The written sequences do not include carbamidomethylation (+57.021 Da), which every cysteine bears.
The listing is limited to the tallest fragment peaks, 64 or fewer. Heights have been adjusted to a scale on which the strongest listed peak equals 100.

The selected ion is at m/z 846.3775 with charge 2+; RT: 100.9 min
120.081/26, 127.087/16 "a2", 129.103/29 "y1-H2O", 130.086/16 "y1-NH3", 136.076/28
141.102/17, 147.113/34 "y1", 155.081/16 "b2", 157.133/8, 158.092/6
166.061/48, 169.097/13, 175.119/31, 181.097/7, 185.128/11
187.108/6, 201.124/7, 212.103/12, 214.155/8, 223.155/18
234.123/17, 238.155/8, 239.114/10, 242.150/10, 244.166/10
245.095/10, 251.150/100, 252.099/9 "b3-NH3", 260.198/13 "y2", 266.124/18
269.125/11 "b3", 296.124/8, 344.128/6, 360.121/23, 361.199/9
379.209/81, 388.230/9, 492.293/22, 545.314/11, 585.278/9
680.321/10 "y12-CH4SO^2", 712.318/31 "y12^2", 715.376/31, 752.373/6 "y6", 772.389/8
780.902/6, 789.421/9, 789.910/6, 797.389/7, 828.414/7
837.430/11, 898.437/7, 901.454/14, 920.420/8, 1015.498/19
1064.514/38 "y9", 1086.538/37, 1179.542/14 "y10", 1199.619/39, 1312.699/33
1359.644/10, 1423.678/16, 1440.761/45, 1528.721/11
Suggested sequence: GPNPM[Oxidation]DPSQMTEMLK
Estimated confidence: high, 99%
Modified residues: oxidation on M5
Molecular formula: C69H114N18O25S3
Error: +2.4 ppm
Matched intensity: 21%
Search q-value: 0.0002
Order taken from the database: G1-P2, P4-M5, P7-Q9, M10-M13

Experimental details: Species listed for the study: Caenorhabditis elegans and Homo sapiens. The enzyme used for digestion was trypsin. Setup: Q Exactive HF, HCD.